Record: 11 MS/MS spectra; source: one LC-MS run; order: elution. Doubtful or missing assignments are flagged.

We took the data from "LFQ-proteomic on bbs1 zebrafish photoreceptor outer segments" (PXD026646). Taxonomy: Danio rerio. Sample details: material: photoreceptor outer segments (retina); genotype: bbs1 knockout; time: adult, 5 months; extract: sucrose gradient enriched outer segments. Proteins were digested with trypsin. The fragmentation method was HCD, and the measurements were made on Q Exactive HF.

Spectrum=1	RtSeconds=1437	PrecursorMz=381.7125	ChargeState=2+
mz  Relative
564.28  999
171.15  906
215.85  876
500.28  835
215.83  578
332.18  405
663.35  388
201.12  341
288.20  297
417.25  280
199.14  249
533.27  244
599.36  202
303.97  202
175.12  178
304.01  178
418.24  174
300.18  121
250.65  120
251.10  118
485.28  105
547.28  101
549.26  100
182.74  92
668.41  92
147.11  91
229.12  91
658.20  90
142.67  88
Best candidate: VVC[Carbamidomethyl]GVTK (long shot)
Peak annotations:
147.11	y1
564.28	y5
663.35	y6
332.18	y6++
199.14	b2
171.15	a2

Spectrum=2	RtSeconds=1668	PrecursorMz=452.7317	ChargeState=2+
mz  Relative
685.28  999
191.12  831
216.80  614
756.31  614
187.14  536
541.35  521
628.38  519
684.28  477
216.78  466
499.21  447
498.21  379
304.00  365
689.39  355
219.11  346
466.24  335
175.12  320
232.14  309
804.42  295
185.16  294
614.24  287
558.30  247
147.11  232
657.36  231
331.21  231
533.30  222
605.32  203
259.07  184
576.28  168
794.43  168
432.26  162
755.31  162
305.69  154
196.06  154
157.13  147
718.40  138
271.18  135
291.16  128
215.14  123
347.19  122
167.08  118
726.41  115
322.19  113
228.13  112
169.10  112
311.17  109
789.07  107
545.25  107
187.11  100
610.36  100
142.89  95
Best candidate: EM[Oxidation]SPLVGR (very likely)
Bonds covered: 5 of 7
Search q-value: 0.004
Peak annotations:
175.12	y1
232.14	y2
331.21	y3
541.35	y5
271.18	y5++
628.38	y6
305.69	y6-H2O++
259.07	b2-H2O

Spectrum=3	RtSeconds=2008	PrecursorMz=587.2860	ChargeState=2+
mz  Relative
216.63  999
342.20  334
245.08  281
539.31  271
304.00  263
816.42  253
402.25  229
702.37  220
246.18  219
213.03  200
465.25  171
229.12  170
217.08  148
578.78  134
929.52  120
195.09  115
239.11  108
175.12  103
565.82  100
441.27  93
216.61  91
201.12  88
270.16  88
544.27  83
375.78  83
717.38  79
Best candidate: DELNYHGGLR (near certain)
Bonds covered: 6 of 9
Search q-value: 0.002
Peak annotations:
175.12	y1
402.25	y4
539.31	y5
270.16	y5++
702.37	y6
816.42	y7
929.52	y8
465.25	y8++
245.08	b2
217.08	a2
578.78	precursor-NH3++

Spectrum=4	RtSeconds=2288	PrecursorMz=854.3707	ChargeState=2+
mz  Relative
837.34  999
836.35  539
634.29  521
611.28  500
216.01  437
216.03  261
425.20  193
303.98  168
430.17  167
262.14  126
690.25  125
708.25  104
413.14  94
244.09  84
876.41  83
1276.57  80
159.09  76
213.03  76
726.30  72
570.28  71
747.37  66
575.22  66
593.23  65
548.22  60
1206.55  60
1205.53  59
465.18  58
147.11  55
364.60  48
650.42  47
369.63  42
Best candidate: SDQTADDVEIPM[Oxidation]ENK (very likely)
Bonds covered: 6 of 14
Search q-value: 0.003
Peak annotations:
147.11	y1
634.29	y5
747.37	y6
876.41	y7
1205.53	y10
1276.57	y11
570.28	y5-CH4SO

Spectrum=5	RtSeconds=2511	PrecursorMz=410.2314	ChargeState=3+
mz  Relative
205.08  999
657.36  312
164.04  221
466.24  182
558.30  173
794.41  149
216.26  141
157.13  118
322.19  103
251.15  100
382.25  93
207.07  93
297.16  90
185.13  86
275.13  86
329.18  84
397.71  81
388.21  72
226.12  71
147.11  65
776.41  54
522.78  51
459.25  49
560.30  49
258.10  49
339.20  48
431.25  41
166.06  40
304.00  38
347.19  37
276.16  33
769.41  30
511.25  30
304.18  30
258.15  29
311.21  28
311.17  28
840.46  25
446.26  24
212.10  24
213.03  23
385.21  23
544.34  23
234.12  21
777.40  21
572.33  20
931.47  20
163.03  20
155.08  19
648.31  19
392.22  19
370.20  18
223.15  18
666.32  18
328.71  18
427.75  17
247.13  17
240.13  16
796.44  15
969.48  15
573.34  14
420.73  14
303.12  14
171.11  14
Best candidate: LALVGEEELQK (long shot)
Peak annotations:
147.11	y1
931.47	y8
466.24	y8++
522.78	y9++
558.30	y10++
185.13	b2
258.15	y2-NH3
157.13	a2

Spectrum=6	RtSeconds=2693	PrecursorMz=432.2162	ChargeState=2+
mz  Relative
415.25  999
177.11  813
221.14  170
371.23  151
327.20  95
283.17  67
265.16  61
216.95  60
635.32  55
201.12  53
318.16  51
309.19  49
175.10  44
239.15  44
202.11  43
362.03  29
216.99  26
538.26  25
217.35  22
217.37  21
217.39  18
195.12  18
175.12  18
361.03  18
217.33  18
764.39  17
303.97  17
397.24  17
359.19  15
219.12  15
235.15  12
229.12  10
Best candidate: DIPSFER (toss-up)
Peak annotations:
175.12	y1
538.26	y4
635.32	y5
318.16	y5++
229.12	b2
201.12	a2

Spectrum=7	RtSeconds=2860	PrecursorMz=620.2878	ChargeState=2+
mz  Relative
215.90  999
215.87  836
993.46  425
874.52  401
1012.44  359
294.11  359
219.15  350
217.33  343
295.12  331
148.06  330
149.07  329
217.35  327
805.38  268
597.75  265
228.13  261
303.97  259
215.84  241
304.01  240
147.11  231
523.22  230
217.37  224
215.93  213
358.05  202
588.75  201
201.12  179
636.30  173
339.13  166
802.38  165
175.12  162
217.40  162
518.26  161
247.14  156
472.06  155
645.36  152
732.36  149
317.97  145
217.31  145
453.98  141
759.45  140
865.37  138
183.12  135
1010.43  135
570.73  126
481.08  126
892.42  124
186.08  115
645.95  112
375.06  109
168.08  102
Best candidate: INFNDINM[Oxidation]DK (very likely)
Bonds covered: 5 of 9
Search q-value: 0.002
Peak annotations:
147.11	y1
523.22	y4
636.30	y5
865.37	y7
1012.44	y8
228.13	b2

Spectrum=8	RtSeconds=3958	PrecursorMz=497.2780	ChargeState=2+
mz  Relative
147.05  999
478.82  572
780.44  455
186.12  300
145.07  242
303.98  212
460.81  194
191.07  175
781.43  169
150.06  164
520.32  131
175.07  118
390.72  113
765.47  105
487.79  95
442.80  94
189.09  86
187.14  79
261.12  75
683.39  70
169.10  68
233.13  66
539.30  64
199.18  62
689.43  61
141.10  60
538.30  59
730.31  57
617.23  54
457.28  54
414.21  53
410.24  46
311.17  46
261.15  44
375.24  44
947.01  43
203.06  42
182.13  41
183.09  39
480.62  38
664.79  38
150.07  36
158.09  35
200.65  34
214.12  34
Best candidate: NVPYVFVR (long shot)
Peak annotations:
520.32	y4
683.39	y5
780.44	y6
390.72	y6++
214.12	b2
311.17	b3
158.09	y1-NH3
186.12	a2

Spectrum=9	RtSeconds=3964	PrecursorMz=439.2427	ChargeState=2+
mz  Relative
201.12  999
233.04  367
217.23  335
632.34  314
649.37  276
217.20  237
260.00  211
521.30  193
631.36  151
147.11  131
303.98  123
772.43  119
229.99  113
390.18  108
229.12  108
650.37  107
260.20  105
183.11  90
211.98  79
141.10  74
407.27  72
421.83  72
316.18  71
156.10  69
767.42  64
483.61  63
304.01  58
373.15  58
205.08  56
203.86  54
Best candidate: not identified

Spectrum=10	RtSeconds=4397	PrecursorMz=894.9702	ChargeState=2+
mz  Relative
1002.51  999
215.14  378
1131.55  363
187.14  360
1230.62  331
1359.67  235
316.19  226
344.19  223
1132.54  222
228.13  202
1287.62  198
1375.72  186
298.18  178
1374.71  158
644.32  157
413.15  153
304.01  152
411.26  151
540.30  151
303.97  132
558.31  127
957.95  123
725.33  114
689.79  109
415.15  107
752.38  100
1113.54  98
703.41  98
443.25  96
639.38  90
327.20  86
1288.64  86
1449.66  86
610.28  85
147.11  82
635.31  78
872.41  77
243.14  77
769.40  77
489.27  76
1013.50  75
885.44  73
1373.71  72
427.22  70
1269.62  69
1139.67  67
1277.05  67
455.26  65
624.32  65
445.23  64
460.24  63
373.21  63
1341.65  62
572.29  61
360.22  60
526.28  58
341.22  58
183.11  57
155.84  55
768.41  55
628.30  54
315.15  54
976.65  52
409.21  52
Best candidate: none found
Some peaks fit a peptide that may have been co-isolated: TITLEVEPSDTIENVK (2+), giving y1 147.11, b2 215.14, b3 316.19, y3 360.22, y4 489.27, b5 558.31, y9 1002.51, y10 1131.55, y11 1230.62, y12 1359.67

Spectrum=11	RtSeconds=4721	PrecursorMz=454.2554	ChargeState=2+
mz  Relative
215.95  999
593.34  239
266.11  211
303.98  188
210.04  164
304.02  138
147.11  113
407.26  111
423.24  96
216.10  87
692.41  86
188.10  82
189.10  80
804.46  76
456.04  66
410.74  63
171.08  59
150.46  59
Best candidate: NTVWFLK (very likely)
Bonds covered: 4 of 6
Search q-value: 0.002
Peak annotations:
147.11	y1
407.26	y3
593.34	y4
692.41	y5
216.10	b2
188.10	a2